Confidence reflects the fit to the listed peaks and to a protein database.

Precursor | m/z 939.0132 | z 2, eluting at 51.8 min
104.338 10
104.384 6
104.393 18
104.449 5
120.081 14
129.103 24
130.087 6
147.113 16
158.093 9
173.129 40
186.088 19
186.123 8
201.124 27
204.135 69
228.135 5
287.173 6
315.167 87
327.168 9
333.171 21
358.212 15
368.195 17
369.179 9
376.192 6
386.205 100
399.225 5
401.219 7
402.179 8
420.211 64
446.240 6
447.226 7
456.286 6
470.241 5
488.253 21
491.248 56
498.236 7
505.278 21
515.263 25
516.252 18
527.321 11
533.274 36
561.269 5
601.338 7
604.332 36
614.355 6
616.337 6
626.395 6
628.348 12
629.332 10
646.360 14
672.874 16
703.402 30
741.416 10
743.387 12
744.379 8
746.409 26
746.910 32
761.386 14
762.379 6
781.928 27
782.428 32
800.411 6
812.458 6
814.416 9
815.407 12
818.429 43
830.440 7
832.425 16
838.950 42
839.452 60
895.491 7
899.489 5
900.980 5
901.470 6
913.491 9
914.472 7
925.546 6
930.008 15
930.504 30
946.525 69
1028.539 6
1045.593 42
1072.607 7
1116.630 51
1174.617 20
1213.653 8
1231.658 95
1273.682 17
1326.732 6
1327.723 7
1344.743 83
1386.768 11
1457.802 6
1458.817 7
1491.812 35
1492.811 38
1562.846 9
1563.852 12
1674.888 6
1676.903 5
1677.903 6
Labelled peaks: 147.113 y_1, 204.135 y_2, 420.211 y_4, 491.248 y_5, 604.332 y_6, 703.402 y_7, 818.429 y_8, 946.525 y_9, 1045.593 y_10, 1116.630 y_11, 1231.658 y_12, 616.337 y_12^2, 1344.743 y_13, 672.874 y_13^2, 1491.812 y_14, 746.409 y_14^2, 1562.846 y_15, 781.928 y_15^2, 1676.903 y_16, 838.950 y_16^2, 895.491 y_17^2, 201.124 b_2, 315.167 b_3, 386.205 b_4, 533.274 b_5, 646.360 b_6, 761.386 b_7, 832.425 b_8, 1174.617 b_11, 1273.682 b_12, 1386.768 b_13, 1457.802 b_14, 129.103 y_1-H2O, 130.087 y_1-NH3, 186.123 y_2-H2O, 800.411 y_8-H2O, 1213.653 y_12-H2O, 1326.732 y_13-H2O, 1327.723 y_13-NH3, 830.440 y_16-NH3^2, 368.195 b_4-H2O, 369.179 b_4-NH3, 515.263 b_5-H2O, 516.252 b_5-NH3, 628.348 b_6-H2O, 629.332 b_6-NH3, 814.416 b_8-H2O, 914.472 b_9-NH3, 173.129 a_2, 287.173 a_3, 358.212 a_4, 505.278 a_5, 930.008 precursor-H2O^2, 930.504 precursor-NH3^2, 158.093 NA-CO internal, 186.088 NA internal, 228.135 LN internal, 399.225 LDAV internal, 446.240 LNAF internal, 447.226 AFLD internal, 456.286 KDVL internal, 120.081 immonium F, 746.910 y_14^2+i, 782.428 y_15^2+i, 839.452 y_16^2+i, 1458.817 b_14+i, 1492.811 y_14+i, 1563.852 y_15+i, 1677.903 y_16+i
Peptide matches:
1. SLNAFLDAVKDVLASEGK, 99%
Formula: C83H137N21O28 | Theoretical neutral mass: 1875.9942 Da | Share of listed intensity explained: 87% | Bonds covered: 16 of 17 | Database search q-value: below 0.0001 | Taxon: Nitratidesulfovibrio vulgaris

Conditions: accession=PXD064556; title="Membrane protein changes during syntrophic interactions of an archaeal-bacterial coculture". The study covers Nitratidesulfovibrio vulgaris str. Hildenborough and Methanococcus maripaludis S2. Sample conditions: material: whole cells; medium: CCMA medium, anaerobic, 37 °C; time: stationary phase. Proteins were cut into peptides with trypsin. Instrument = Orbitrap Exploris 480; fragmentation = HCD.